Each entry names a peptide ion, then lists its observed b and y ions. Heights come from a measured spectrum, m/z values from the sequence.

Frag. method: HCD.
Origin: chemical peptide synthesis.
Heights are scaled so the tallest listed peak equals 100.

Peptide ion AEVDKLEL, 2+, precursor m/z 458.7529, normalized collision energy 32
132.1019 / 29 <y1>
201.0870 / 100 <b2>
261.1445 / 2 <y2>
300.1554 / 3 <b3>
374.2286 / 5 <y3>
415.1823 / 3 <b4>
502.3235 / 17 <y4>
543.2773 / 4 <b5>
617.3505 / 36 <y5>
656.3614 / 10 <b6>
716.4189 / 40 <y6>
785.4039 / 7 <b7>
845.4615 / 4 <y7>

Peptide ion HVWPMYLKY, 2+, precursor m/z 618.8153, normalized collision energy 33
182.0812 / 12 <y1>
237.1346 / 100 <b2>
260.6370 / 3 <b4++>
310.1761 / 62 <y2>
423.2139 / 70 <b3>
520.2667 / 5 <b4>
586.3235 / 10 <y4>
651.3072 / 43 <b5>
717.3640 / 3 <y5>
814.3705 / 62 <b6>
927.4545 / 34 <b7>
1000.4961 / 51 <y7>
1055.5496 / 1 <b8>
1099.5645 / 7 <y8>

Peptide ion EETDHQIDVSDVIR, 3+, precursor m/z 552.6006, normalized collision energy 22
175.1190 / 3 <y1>
259.0925 / 5 <b2>
288.2030 / 9 <y2>
295.1689 / 18 <y5++>
344.7030 / 11 <y6++>
370.6459 / 1 <b6++>
387.2714 / 17 <y3>
402.2165 / 2 <y7++>
427.1880 / 1 <b7++>
484.7014 / 8 <b8++>
502.2984 / 39 <y4>
534.2357 / 3 <b9++>
589.3304 / 100 <y5>
591.3173 / 5 <y10++>
648.8307 / 8 <y11++>
688.3988 / 29 <y6>
699.3546 / 29 <y12++>
740.2845 / 3 <b6>
763.8759 / 3 <y13++>
803.4258 / 34 <y7>
916.5098 / 4 <y8>
968.3956 / 6 <b8>

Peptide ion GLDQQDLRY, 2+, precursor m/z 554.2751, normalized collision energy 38
171.1128 / 31 <b2>
182.0812 / 18 <y1>
286.1397 / 11 <b3>
338.1823 / 28 <y2>
414.1983 / 1 <b4>
451.2664 / 100 <y3>
566.2933 / 35 <y4>
694.3519 / 35 <y5>
822.4105 / 24 <y6>
926.4690 / 1 <b8>
937.4374 / 37 <y7>

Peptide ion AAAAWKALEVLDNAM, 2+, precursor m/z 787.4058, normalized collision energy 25
143.0815 / 6 <b2>
150.0583 / 6 <y1>
214.1186 / 13 <b3>
221.0954 / 14 <y2>
285.1557 / 14 <b4>
335.1384 / 9 <y3>
450.1653 / 11 <y4>
456.7505 / 3 <b9++>
471.2350 / 14 <b5>
506.2847 / 13 <b10++>
562.8268 / 9 <b11++>
563.2494 / 14 <y5>
599.3300 / 5 <b6>
620.3402 / 21 <b12++>
662.3178 / 8 <y6>
670.3671 / 9 <b7>
677.3617 / 19 <b13++>
712.8802 / 100 <b14++>
783.4512 / 25 <b8>
791.3604 / 5 <y7>
912.4938 / 28 <b9>
1011.5622 / 41 <b10>
1103.5765 / 4 <y10>
1124.6462 / 23 <b11>
1239.6732 / 14 <b12>
1289.6559 / 4 <y11>
1353.7162 / 4 <b13>
1360.6930 / 1 <y12>

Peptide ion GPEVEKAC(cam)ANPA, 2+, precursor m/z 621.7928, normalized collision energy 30
155.0815 / 7 <b2>
187.1077 / 100 <y2>
284.1241 / 16 <b3>
301.1506 / 4 <y3>
383.1925 / 5 <b4>
471.7211 / 2 <b9++>
512.2351 / 4 <b5>
528.7426 / 2 <b10++>
577.2690 / 2 <b11++>
640.3301 / 2 <b6>
711.3672 / 5 <b7>
731.3505 / 3 <y7>
860.3931 / 8 <y8>
871.3978 / 3 <b8>
942.4349 / 9 <b9>
959.4615 / 6 <y9>
1056.4779 / 35 <b10>
1088.5040 / 2 <y10>

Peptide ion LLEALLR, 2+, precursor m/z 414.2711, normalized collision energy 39
175.1190 / 65 <y1>
227.1754 / 22 <b2>
288.2030 / 15 <y2>
356.2180 / 2 <b3>
401.2871 / 12 <y3>
427.2551 / 5 <b4>
472.3242 / 58 <y4>
601.3668 / 100 <y5>
714.4509 / 30 <y6>